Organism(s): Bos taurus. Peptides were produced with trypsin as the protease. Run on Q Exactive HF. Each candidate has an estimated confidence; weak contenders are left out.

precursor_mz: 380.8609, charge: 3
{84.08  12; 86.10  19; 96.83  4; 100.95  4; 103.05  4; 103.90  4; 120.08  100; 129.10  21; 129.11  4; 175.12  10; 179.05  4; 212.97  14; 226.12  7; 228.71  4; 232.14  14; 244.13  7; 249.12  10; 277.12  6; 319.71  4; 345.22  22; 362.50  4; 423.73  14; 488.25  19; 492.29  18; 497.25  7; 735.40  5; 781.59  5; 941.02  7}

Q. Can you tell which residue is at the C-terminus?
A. R, that is, arginine.

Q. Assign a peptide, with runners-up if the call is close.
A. FEEDKFLGR
Est. probability: 99%
Next best: none close

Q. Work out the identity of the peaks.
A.
84.08 imm(K-NH3)
86.10 imm(L/I)
120.08 imm(F)
129.11 imm(R)
175.12 y1
232.14 y2
244.13 int. DK
249.12 a2
277.12 b2
345.22 y3
423.73 y7-H2O^2+
488.25 y8-H2O^2+
492.29 y4
497.25 y8^2+
735.40 y6

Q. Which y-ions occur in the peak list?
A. y1, y2, y3, y4, y6 and y8.

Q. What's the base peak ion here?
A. The peak at m/z 120.08 belongs to imm(F), i.e. the immonium ion of phenylalanine.